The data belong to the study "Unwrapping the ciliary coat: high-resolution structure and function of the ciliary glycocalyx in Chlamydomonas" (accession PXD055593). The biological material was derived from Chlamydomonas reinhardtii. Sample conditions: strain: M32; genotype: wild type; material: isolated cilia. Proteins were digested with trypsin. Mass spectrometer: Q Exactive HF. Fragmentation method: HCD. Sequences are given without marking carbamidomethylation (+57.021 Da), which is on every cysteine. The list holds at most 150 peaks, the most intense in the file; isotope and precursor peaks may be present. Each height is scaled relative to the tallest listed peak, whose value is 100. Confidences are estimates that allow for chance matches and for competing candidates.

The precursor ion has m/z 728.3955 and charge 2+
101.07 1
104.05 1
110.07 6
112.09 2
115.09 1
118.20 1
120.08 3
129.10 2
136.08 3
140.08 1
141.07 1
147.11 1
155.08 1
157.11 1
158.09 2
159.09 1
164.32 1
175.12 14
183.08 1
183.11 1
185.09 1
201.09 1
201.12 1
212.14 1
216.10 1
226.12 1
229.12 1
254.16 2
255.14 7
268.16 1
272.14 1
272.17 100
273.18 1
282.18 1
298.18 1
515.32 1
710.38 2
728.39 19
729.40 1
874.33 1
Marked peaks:
- y1 +R, 175.12
- y2 +P, 272.17
- b2 +RP, 254.16
- b6, 710.38
- y1-H2O, 157.11
- y1-NH3, 158.09
- y2-NH3, 255.14
- precursor++, 728.39
- int(EV-CO), 201.12
- int(EV), 229.12
- Imm-R-NH3, 112.09
- Imm-F, 120.08
- y2 13C, 273.18
Ranked matches:
1. RPEVEVGAGAAFPR	fairly high, 90%
Explained intensity: 81%; Bonds covered: 4 of 13; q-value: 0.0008; From protein: Tbc2 translation factor, chloroplastic (CHLRE_16g680850v5, A0A2K3CV32); Residues: 723-736; Organism: Chlamydomonas reinhardtii